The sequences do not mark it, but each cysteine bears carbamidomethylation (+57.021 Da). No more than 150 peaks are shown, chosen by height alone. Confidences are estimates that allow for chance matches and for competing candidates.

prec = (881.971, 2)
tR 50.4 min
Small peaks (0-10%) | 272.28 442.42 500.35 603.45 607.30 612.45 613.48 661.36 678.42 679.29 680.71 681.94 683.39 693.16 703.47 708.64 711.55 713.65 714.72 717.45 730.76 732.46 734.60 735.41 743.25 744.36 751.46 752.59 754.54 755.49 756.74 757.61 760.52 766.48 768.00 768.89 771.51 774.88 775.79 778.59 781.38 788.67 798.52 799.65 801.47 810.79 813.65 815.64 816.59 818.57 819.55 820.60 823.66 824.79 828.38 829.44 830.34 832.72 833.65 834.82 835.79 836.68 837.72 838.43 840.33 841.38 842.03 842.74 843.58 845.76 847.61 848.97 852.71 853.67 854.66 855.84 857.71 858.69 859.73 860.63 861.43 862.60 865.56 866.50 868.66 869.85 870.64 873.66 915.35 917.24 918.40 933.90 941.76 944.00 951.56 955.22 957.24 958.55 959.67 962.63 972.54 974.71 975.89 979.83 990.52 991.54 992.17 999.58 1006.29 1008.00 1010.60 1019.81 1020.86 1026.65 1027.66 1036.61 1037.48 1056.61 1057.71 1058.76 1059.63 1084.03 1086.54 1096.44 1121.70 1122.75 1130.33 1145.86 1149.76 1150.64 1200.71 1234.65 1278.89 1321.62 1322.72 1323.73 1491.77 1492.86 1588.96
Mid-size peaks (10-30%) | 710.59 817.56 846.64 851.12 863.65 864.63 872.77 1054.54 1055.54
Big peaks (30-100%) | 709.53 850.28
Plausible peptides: {"TLEGQLM(+15.99)QHPGLGIPR": "99%"}
Modifications: oxidation on M7; Chemical formula: C76H127N23O23S; Matched intensity: 18%; Bond coverage: 7 of 15; Protein: Unconventional myosin-XVIIIa (Myo18a, Q9JMH9); Position in protein: 171-186; Neutral mass: 1761.927 Da; Order taken from the database: T1-Q5, P10-L12, G13-I14, P15-R16
Matched peaks: [(442.42, "y4"), (709.53, "y7"), (846.64, "y8"), (847.61, "y8 isotope"), (872.77, "precursor-H2O++"), (974.71, "y9"), (975.89, "y9 isotope"), (1036.61, "b9-H2O"), (1054.54, "b9"), (1055.54, "b9 isotope"), (1121.70, "y10"), (1234.65, "y11"), (1491.77, "b14"), (1492.86, "b14 isotope")]

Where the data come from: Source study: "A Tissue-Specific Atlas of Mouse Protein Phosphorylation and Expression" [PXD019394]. Organism of origin: Mus musculus. Experimental condition: run type: fraction series; material: brain; extract: whole proteome, in-gel tryptic digest; fraction: 2. The digest was prepared with trypsin. Spectra were acquired by CID fragmentation; the instrument was LTQ Orbitrap. The fragment scans are low resolution (about ±0.5 m/z).